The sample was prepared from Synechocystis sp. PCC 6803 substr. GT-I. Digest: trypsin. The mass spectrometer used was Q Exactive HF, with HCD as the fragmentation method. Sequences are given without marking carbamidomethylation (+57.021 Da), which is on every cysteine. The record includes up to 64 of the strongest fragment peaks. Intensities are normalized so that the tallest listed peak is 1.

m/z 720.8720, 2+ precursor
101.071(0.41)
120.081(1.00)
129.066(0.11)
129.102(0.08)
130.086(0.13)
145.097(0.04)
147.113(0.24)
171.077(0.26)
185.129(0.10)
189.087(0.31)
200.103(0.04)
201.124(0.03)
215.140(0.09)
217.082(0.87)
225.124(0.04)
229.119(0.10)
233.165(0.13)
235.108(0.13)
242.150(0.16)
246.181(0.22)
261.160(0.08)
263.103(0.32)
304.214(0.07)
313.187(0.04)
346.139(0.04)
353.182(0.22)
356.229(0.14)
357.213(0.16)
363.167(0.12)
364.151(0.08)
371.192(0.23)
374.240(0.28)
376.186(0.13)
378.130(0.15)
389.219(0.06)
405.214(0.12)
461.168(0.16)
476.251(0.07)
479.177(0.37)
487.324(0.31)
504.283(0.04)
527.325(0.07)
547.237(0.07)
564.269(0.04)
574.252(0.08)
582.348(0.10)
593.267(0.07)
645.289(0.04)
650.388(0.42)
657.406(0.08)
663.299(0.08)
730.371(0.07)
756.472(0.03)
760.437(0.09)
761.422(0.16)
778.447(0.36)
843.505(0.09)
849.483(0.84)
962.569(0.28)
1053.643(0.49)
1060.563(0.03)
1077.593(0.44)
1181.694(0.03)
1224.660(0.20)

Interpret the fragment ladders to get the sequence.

The precursor at m/z 720.8720, charge 2+, has a neutral mass of 1439.729 Da.

y-ion series, C-terminus onward, starting at 19.018 (water plus a proton):
y1 147.113: +128.095 = K
y2 246.181: +99.068 = V
y3 374.240: +128.059 = Q
y4 487.324: +113.084 = L/I
y5 650.388: +163.064 = Y
y6 778.447: +128.059 = Q
y7 849.483: +71.036 = A
y8 962.569: +113.086 = L/I
y9 1077.593: +115.024 = D
y10 1224.660: +147.067 = F
Beyond the last y ion, up to the whole peptide (MH+): 216.08 = possibly D + T, or E + S

b ions in order from the N-terminus, measured from a proton (1.007):
b2 217.082: +216.075 = possibly D + T, or E + S
b3 364.151: +147.069 = F
b4 479.177: +115.026 = D
b6 663.299: +184.122 = possibly A + L/I

So far the sequence reads (216.075 Da)FDLAQYLQVK, with masses in place of the unread parts. Each L may be isoleucine.

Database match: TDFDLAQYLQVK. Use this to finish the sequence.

The gap of 216.075 is TD, calculated 216.075.
Its calculated mass is 1439.730 Da, and the precursor gives 1439.729.

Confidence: 99%
Peak assignments: 101.07 = immonium Q, 120.08 = immonium F, 129.10 = y1-H2O, 130.09 = y1-NH3, 147.11 = y1, 185.13 = int LA, 189.09 = a2, 200.10 = int AQ, 201.12 = int DL-CO, 217.08 = b2, 229.12 = int DL, 235.11 = int DF-CO, 242.15 = int LQ, 246.18 = y2, 263.10 = int DF, 313.19 = int LAQ, 346.14 = b3-H2O, 356.23 = y3-H2O, 357.21 = y3-NH3, 363.17 = int AQY, 364.15 = b3, 374.24 = y3, 376.19 = int FDL, 378.13 = int DFD, 405.21 = int QYL, 461.17 = b4-H2O, 476.25 = int LAQY, 479.18 = b4, 487.32 = y4, 504.28 = int YLQV, 574.25 = b5-H2O, 645.29 = b6-H2O, 650.39 = y5, 663.30 = b6, 761.42 = y6-NH3, 778.45 = y6, 849.48 = y7, 962.57 = y8, 1060.56 = y9-NH3, 1077.59 = y9, 1224.66 = y10